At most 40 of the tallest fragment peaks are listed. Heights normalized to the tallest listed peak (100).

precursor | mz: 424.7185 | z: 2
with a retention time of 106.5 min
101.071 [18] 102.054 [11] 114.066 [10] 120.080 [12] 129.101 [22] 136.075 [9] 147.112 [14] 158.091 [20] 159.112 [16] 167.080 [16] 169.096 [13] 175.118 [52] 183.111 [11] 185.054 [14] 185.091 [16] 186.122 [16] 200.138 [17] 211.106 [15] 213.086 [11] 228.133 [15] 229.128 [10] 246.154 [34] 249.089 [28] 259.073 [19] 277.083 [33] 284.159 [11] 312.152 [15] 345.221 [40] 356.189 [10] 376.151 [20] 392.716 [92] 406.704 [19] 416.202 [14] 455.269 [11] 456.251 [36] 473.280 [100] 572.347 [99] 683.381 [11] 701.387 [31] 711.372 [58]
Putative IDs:
#1 M(+15.99)EVQVAR | near certain
Modified residues: oxidation on M1
Calculated monoisotopic mass: 847.4222 Da
Intensity explained: 72%
Ion assignments: 101.071 is Q immonium; 102.054 is E immonium; 158.091 is y1-NH3; 175.118 is y1; 200.138 is internal VQ-CO; 213.086 is b2-CH4SO; 228.133 is internal VQ; 229.128 is y2-NH3; 246.154 is y2; 249.089 is a2; 259.073 is b2-H2O; 277.083 is b2; 312.152 is b3-CH4SO; 345.221 is y3; 376.151 is b3; 392.716 is precursor-CH4SO++; 416.202 is precursor-NH3++; 455.269 is y4-H2O; 456.251 is y4-NH3; 473.280 is y4; 572.347 is y5; 683.381 is y6-H2O; 701.387 is y6

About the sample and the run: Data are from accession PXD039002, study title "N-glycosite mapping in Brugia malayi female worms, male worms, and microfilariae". The sample under study is from Brugia malayi. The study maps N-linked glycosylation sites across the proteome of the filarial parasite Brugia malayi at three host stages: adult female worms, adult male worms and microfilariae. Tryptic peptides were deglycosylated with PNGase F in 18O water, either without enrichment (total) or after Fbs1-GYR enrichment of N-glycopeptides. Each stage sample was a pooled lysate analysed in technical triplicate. Sample conditions: material: whole worms; time: adult male; treatment: PNGase F deglycosylation in 18O water; extract: total tryptic peptides (no enrichment). Enzymatic digestion was performed using trypsin. The spectra were recorded on Q Exactive.